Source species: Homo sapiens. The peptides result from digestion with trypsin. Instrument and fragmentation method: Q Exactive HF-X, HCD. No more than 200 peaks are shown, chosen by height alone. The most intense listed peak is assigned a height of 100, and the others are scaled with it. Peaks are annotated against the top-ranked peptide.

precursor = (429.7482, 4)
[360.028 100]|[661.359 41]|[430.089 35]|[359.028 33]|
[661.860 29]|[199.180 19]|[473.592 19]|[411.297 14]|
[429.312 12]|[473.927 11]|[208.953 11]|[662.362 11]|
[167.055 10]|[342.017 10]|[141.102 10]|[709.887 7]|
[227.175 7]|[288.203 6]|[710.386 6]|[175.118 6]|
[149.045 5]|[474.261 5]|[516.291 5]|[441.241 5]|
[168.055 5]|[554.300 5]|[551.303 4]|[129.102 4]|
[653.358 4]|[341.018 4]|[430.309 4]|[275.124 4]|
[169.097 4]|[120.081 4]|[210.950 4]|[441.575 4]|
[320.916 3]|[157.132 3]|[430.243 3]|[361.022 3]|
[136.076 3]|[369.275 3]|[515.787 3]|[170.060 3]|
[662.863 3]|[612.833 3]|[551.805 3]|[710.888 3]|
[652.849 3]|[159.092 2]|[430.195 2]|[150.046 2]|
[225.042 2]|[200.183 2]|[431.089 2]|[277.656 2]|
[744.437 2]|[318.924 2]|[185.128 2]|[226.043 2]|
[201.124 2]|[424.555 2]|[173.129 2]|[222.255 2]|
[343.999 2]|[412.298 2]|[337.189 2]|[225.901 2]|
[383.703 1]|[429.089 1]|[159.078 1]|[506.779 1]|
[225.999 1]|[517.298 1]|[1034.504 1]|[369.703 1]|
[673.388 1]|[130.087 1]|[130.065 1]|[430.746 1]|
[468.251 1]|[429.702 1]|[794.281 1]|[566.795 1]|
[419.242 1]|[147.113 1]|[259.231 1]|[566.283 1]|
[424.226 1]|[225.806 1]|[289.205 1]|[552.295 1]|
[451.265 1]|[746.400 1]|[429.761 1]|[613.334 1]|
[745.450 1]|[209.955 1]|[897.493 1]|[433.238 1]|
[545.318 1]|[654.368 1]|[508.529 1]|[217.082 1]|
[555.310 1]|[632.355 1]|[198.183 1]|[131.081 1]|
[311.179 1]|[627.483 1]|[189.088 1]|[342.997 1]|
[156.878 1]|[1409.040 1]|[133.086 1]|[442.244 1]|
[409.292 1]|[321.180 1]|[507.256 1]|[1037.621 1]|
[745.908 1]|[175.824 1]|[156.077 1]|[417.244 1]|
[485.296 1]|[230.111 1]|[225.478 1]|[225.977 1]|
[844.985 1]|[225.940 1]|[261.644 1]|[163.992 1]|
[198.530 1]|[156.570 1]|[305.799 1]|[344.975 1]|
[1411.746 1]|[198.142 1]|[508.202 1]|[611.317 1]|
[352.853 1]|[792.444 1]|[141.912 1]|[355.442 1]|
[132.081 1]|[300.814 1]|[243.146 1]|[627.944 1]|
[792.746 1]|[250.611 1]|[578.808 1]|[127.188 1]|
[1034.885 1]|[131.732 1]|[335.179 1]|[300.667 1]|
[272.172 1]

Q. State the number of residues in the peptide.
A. It has 15 residues.

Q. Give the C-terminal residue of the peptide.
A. The residue is arginine (R).

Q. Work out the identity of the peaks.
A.
y1	175.118
y2	288.203
y3	417.244
y4	554.300
y4^2	277.656
y7	897.493
y10^2	612.833
y11^2	661.359
y11^3	441.241
y12^2	709.887
y12^3	473.592
b2	227.175
y11-NH3^2	652.849
b13-NH3	1411.746
a2	199.180
imm(F)	120.081
a2 13C	200.183
y2 13C	289.205
y11^3 13C	441.575
y12^3 13C	473.927
y12^3 13C2	474.261
y10^2 13C	613.334
y11^2 13C	661.860
y11^2 13C2	662.362
y11^2 13C3	662.863
y12^2 13C	710.386
y12^2 13C2	710.888

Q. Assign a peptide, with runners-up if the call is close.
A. LLAPPGRNPFVHELR
Confidence in the match: 0.99
Also possible: nothing close

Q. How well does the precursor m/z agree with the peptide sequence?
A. Calculation gives m/z 429.7481, hence an error of +0.3 ppm.

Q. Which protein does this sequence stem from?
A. Lysophosphatidylcholine acyltransferase 1 (LPCAT1, Q8NF37), residues 23 to 37.

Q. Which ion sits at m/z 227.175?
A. m/z 227.175 corresponds to b2, i.e. the first 2 residues (LL), charge 1+.